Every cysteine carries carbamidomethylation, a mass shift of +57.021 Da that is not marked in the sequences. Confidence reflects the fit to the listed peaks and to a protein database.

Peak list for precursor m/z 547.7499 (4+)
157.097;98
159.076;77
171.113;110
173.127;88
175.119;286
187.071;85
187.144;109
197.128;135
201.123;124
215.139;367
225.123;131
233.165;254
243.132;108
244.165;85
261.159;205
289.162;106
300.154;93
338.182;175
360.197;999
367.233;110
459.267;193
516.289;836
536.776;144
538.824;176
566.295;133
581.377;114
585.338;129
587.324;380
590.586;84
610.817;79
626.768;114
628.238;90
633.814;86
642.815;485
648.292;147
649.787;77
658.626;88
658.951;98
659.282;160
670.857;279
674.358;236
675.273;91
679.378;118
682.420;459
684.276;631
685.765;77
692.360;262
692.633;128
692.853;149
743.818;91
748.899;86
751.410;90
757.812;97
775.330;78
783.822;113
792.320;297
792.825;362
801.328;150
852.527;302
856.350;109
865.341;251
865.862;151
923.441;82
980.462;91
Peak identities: y1 +R at 175.119 | y2 +N at 289.162 | y3 +A at 360.197 | y4 +V at 459.267 | y5 +G at 516.289 | y6 +A at 587.324 | y7 +S at 674.358 | y16^3+ at 590.586 | y18^3+ +GF at 658.626 | b2 +LT at 215.139 | b11^2+ at 626.768 | b12^2+ +D at 684.276 | b13^2+ +F at 757.812 | b14^2+ +S at 801.328 | b2-H2O at 197.128 | b12-H2O^2+ at 675.273 | b14-H2O^2+ at 792.320 | b14-NH3^2+ at 792.825 | b16-H2O^2+ at 856.350 | a2 at 187.144 | a3 at 244.165 | internal-GV at 157.097 | internal-TG at 159.076 | internal-VA at 171.113
Sequences that fit:
* LTGFHETSNINDFSAGVANR and a potassium ion in place of a proton (+37.956 Da), position not fixed by the fragments [very likely]
Taxon: Mus musculus
Measured neutral mass: 2186.970 Da

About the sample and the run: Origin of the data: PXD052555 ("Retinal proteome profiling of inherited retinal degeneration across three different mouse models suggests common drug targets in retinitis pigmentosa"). Organism(s): Mus musculus. Conditions of this sample: material: retina; genotype: Pde6b rd10 homozygous; health: retinitis pigmentosa model; time: postnatal day 38; setting: dark rearing to postnatal day 28, then cyclic light rearing for 9 days; sex: female. The proteins underwent trypsin digestion. MS/MS on Q Exactive, fragmentation by HCD.